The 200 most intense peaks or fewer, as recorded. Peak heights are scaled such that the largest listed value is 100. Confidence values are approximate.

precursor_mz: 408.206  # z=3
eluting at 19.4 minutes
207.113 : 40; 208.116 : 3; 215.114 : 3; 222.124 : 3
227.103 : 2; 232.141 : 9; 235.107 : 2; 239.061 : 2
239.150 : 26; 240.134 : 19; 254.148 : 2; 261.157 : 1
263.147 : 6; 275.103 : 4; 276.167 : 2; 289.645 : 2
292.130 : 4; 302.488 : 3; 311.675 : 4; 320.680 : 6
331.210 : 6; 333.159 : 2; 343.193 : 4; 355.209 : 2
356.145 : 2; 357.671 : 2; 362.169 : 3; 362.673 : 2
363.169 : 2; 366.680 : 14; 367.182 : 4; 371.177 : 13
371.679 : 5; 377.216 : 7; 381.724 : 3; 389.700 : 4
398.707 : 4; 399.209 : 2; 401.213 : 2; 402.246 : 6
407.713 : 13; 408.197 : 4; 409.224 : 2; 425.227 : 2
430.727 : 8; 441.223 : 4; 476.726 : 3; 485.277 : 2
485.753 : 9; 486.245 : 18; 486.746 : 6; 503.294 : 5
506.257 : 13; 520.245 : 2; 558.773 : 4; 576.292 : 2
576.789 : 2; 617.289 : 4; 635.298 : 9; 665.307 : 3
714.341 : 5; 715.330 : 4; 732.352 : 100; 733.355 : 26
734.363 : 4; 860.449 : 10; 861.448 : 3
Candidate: AYQKPEETTR (0.99)
Mods: none
Molecular formula: C52H83N15O19
Explained intensity: 61%
Backbone bonds with an ion: 8 of 9
Taxon: Homo sapiens
Observed mass: 1221.596 Da
Ion assignments: 207.113 [a2]; 208.116 [a2 13C]; 227.103 [int. PE]; 235.107 [b2]; 276.167 [y2]; 292.130 [int. YQ]; 356.145 [int. PEE]; 357.671 [y6-H2O 2+]; 366.680 [y6 2+]; 367.182 [y6 2+ 13C]; 377.216 [y3]; 430.727 [y7 2+]; 485.753 [y8-H2O 2+]; 486.245 [y8-NH3 2+]; 486.746 [y8-NH3 2+ 13C]; 506.257 [y4]; 576.292 [y9 2+]; 617.289 [y5-H2O]; 635.298 [y5]; 714.341 [y6-H2O]; 715.330 [y6-NH3]; 732.352 [y6]; 733.355 [y6 13C]; 734.363 [y6 13C2]; 860.449 [y7]; 861.448 [y7 13C]

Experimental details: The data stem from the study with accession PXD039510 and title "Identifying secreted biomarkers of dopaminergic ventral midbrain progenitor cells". Source organism: Homo sapiens. Sample conditions: method: label-free LC-MS/MS, Q Exactive HF-X. Enzyme: trypsin. Precursor fragmentation: HCD.